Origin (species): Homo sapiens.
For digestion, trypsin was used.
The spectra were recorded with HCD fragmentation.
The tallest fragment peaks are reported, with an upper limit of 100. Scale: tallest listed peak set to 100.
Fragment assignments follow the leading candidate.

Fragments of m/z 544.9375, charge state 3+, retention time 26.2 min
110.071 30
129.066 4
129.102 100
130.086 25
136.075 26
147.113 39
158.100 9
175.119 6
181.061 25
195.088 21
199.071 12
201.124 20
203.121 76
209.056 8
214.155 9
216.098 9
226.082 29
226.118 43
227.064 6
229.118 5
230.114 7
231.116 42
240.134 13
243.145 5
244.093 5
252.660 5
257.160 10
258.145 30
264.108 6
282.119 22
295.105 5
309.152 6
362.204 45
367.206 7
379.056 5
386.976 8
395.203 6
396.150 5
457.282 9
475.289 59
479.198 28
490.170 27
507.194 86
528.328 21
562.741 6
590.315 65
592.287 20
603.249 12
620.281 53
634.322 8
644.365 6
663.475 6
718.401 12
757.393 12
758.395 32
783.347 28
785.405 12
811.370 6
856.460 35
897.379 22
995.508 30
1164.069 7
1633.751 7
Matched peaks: 147.113 -> y1 +K, 362.204 -> y3 +SQ, 475.289 -> y4 +I, 590.315 -> y5 +N[Deamidated], 718.401 -> y6 +K, 995.508 -> y8 +YN, 244.093 -> b2 +EN, 129.102 -> y1-H2O, 130.086 -> y1-NH3, 257.160 -> y2-H2O, 258.145 -> y2-NH3, 457.282 -> y4-H2O, 226.082 -> b2-H2O, 227.064 -> b2-NH3, 507.194 -> b5-H2O, 620.281 -> b6-H2O, 783.347 -> b7-H2O, 897.379 -> b8-H2O, 216.098 -> a2, 195.088 -> GH internal, 201.124 -> IS internal, 229.118 -> N[Deamidated]I internal, 243.145 -> NK internal, 264.108 -> SGH-H2O internal, 282.119 -> SGH internal, 395.203 -> SGHI internal, 110.071 -> imm. H, 136.075 -> imm. Y
Proposed peptide: ENSGHIYNKN[Deamidated]ISQK (99%)
Modified residues: deamidation on N10 | Molecular formula: C69H109N21O25 | Calculated mass: 1631.7903 Da | Precursor mass error: +0.2 ppm | Bond coverage: 7 of 13 | Protein match: Transmembrane protein 9B (TMEM9B, Q9NQ34) | Residues: 51-64 | Organism: Homo sapiens | Observed mass: 1631.791 Da | Order taken from the database: E1-N2, S3-I6, Y7-N8, S12-Q13